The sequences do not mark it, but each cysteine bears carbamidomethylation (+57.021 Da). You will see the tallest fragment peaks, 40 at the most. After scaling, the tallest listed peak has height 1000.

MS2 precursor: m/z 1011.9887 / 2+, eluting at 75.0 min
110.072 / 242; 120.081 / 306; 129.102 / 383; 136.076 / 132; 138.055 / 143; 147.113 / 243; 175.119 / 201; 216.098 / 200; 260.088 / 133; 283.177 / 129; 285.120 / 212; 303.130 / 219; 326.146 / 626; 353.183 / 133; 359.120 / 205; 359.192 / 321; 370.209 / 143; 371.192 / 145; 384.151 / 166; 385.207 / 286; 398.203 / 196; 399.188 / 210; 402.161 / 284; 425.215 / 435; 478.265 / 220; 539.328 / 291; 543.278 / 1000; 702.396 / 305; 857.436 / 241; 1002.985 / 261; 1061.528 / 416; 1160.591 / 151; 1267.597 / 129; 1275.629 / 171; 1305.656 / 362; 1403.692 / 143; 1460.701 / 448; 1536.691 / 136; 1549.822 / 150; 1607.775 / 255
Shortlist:
  QSSIFGGADVGFSGGIPSPDK, 99%
Molecular formula: C89H135N23O31; Monoisotopic mass: 2021.9694 Da; Mass error: -3.3 ppm; Explained intensity: 52%; Species: Homo sapiens; Order taken from the database: Q1-S2, G7-A8, G11-F12, S13-I16, P17-S18, P19-D20
Interpreted peaks: immonium F 120.081, y1-H2O 129.102, y1 147.113, b2 216.098, b3-H2O 285.120, b3 303.130, y3 359.192, b4-H2O 398.203, b4-NH3 399.188, y5 543.278, y9 857.436, precursor-H2O^2 1002.985, y11 1061.528, y12 1160.591, y13 1275.629, y15 1403.692, y16 1460.701, y17 1607.775

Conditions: Species sampled: Homo sapiens. Recorded for this sample: material: kidney tissue; method: LC-MS/MS, Q Exactive HF. Peptides were produced with trypsin as the protease. The peptide ions were fragmented by HCD.